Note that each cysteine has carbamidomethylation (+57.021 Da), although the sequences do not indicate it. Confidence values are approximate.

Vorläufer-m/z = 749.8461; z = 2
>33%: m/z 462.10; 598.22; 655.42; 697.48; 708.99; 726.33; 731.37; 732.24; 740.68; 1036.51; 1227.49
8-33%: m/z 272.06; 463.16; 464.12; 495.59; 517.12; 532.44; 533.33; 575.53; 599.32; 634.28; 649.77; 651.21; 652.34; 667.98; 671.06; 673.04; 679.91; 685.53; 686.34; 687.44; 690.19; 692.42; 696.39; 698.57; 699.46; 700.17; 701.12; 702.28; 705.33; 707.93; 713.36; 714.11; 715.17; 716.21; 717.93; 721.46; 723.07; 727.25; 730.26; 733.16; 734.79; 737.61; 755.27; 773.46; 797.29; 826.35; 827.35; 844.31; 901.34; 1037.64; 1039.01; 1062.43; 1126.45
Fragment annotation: 272.06 = y2 | 598.22 = y5 | 655.42 = y6 | 726.33 = y7 | 797.29 = y8 | 1126.45 = y13 | 649.77 = y15 2+ | 685.53 = y16 2+ | 517.12 = b6 | 844.31 = b11 | 901.34 = b12 | 1227.49 = b15 | 755.27 = b10-H2O | 826.35 = b11-H2O | 740.68 = p-H2O 2+ | 599.32 = y5 isotope
Top candidate: EATASGGGAAAGPNDPR
Certainty: 0.99
Not ruled out: n/a
Modified residues: none; Calculated monoisotopic mass: 1497.6808 Da; Error: -2.1 ppm; Bonds covered: 9 of 16; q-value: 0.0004; Measured neutral mass: 1497.678 Da; Residues whose order the peaks leave open: T3-A4, S5-G6, G7-A9, P13-D15, P16-R17

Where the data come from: Proteins were subjected to digestion with trypsin. Acquired with CID fragmentation. Expect fragment mass errors of up to 0.5 m/z.